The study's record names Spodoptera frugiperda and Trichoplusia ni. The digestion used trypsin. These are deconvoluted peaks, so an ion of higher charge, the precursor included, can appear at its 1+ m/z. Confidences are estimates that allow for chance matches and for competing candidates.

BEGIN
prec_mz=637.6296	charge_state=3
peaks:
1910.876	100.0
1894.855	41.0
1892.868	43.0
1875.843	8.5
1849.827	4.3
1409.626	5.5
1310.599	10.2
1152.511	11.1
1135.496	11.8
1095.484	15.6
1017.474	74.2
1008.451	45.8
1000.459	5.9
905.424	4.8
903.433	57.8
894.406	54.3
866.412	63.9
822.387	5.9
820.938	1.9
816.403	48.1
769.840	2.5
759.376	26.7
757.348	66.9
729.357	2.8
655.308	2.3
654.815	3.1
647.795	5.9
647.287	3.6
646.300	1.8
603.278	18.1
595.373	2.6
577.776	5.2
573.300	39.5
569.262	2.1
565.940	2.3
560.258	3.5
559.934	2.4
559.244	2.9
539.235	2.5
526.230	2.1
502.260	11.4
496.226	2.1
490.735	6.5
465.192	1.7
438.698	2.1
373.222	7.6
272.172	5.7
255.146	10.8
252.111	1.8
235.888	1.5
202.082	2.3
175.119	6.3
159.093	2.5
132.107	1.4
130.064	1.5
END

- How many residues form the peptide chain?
  Peptide length = 17 residues.

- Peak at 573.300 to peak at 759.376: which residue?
  Gap 186.076: tryptophan (W), residue mass 186.079.

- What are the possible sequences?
  TDRETPGHNSGWAETPR
Confidence: 99%

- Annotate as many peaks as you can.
  159.093 immonium W, 175.119 y1+, 202.082 internal NS, 252.111 internal HN, 255.146 y2-NH3+, 272.172 y2+, 373.222 y3+, 438.698 b8-H2O++, 502.260 y4+, 539.235 b10-H2O++, 569.262 y10-NH3++, 573.300 y5+, 577.776 y10++, 603.278 b5+, 646.300 y12-NH3++, 654.815 y12++, 729.357 a7+, 757.348 b7+, 759.376 y6+, 769.840 b14++, 816.403 y7+, 866.412 a8+, 894.406 b8+, 903.433 y8+, 905.424 y16++, 1000.459 y9-NH3+, 1008.451 b9+, 1017.474 y9+, 1095.484 b10+, 1135.496 b11-NH3+, 1152.511 b11+, 1409.626 b13+, 1910.876 precursor+

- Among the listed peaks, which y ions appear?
  y1, y2, y3, y4, y5, y6, y7, y8, y9, y10, y12 and y16.

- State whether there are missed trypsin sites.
  1 missed, following R3.

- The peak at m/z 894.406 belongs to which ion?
  Assignment for m/z 894.406: b8+, i.e. the first 8 residues (TDRETPGH), charge 1+.